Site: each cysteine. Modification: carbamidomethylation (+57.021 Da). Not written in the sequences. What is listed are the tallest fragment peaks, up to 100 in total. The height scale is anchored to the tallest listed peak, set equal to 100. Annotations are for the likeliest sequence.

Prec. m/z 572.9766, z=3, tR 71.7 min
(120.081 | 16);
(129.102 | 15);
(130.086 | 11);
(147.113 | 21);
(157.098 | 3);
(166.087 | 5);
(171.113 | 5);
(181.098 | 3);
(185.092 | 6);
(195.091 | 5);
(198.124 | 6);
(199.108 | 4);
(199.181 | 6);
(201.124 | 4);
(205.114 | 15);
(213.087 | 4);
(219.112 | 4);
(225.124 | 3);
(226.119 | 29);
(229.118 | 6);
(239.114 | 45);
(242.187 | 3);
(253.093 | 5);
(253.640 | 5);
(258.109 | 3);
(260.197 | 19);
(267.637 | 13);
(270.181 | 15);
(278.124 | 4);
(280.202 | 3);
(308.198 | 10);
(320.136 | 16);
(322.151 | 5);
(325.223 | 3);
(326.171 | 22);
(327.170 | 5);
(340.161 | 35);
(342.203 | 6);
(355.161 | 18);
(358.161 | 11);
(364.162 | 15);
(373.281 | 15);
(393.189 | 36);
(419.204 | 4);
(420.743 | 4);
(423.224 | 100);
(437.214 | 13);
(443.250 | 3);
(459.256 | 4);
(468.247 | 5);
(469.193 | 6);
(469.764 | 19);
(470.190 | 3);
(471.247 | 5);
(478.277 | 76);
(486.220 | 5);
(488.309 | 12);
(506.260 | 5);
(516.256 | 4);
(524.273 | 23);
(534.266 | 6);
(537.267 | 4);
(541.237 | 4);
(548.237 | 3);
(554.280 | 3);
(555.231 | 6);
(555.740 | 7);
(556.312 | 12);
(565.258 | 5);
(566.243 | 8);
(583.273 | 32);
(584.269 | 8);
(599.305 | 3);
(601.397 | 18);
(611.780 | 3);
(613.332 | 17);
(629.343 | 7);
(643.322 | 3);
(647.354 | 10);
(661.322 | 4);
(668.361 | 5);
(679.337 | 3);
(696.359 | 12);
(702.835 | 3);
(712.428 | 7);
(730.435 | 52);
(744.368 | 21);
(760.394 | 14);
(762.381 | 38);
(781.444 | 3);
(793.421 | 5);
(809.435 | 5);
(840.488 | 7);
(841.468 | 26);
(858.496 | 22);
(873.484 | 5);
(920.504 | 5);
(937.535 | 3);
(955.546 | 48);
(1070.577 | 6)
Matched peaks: y1 +K at 147.11; y2 +L at 260.20; y3 +I at 373.28; y4 +D at 488.31; y5 +L at 601.40; y6 +E at 730.44; y7 +Q at 858.50; y8 +P at 955.55; y8(2+) at 478.28; y9 +D at 1070.58; b2 +TH at 239.11; b3 +T at 340.16; b4 +P at 437.21; b4(2+) at 219.11; b5 +P at 534.27; b5(2+) at 267.64; b6 +L at 647.35; b7 +D at 762.38; y1-H2O at 129.10; y1-NH3 at 130.09; y2-H2O at 242.19; y6-H2O at 712.43; y7-H2O at 840.49; y7-NH3 at 841.47; y7-H2O(2+) at 420.74; y8-H2O at 937.54; y8-NH3(2+) at 469.76; b3-H2O at 322.15; b4-H2O at 419.20; b5-H2O at 516.26; b6-H2O at 629.34; b7-H2O at 744.37; TP-CO internal at 171.11; TP-H2O internal at 181.10; DP-CO internal at 185.09; PQ-CO internal at 198.12; TP internal at 199.11; LD-CO internal at 201.12; DP internal at 213.09; PQ internal at 226.12; LD internal at 229.12; QE internal at 258.11; PPL internal at 308.20; PLD internal at 326.17; LDI internal at 342.20; PQE internal at 355.16; ELD internal at 358.16; PPLD internal at 423.22; PQEL internal at 468.25; DPQE internal at 470.19; ELDI internal at 471.25; QELD internal at 486.22; PQELD internal at 583.27; PQELDI internal at 696.36
Call: THTPPLDPQELDILK (very strong, 99%)
Modifications: none
Monoisotopic mass: 1715.9094 Da
Cleavages seen: 13 of 14
From protein: Epidermal growth factor receptor (EGFR, P00533)
Order taken from the database: T1-H2

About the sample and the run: The biological material was derived from Homo sapiens. Sample details: material: cells; genotype: wild type EGFR; treatment: EGF; extract: EGFR immunoprecipitate; method: AP-MS, Q Exactive. Fragmentation used: HCD.